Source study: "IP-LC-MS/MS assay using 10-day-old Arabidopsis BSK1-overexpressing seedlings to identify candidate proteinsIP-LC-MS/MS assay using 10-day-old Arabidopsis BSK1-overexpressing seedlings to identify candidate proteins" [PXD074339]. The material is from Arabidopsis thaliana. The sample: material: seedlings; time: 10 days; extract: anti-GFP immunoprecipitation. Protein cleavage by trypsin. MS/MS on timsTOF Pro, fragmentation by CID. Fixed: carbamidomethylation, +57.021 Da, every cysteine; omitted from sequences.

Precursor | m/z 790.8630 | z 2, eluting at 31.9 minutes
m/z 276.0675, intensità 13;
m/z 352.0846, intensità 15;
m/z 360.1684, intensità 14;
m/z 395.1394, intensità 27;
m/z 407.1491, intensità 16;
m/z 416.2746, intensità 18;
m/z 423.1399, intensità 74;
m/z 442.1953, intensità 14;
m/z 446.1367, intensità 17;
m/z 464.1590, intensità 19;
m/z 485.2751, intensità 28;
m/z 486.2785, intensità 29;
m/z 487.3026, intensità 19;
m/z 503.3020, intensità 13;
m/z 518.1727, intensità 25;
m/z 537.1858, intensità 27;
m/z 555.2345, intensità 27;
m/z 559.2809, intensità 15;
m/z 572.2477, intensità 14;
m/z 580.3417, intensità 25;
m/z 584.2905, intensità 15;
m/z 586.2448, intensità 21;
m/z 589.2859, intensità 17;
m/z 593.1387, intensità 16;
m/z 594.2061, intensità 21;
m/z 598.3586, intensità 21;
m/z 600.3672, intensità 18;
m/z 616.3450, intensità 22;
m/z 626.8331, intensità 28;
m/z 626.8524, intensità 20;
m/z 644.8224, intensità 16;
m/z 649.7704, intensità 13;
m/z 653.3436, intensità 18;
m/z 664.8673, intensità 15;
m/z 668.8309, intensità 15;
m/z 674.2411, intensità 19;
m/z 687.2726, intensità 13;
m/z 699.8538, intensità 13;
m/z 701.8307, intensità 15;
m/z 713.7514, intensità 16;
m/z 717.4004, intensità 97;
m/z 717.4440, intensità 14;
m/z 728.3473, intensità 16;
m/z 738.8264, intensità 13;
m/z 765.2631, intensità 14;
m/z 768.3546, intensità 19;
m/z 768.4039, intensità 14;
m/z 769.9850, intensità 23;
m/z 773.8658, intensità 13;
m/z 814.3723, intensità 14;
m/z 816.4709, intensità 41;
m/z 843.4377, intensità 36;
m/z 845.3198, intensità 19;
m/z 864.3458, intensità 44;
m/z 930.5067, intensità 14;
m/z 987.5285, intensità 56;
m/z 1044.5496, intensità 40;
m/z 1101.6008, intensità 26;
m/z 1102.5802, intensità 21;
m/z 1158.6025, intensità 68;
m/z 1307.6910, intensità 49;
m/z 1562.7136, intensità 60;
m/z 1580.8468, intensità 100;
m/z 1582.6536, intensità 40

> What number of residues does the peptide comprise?
16 residues.

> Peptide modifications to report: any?
None to report.

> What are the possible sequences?
CDFGGGGNVTEAAIGR [secure]

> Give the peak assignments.
276.0675  b2
395.1394  a3
416.2746  y4
423.1399  b3
485.2751  y10-H2O²⁺
487.3026  y5
537.1858  b5
594.2061  b6
616.3450  y6
644.8224  y14-NH3²⁺
653.3436  y14²⁺
701.8307  y15-H2O²⁺
717.4004  y7
765.2631  b8
816.4709  y8
864.3458  b9
930.5067  y9
987.5285  y10
1044.5496  y11
1101.6008  y12
1158.6025  y13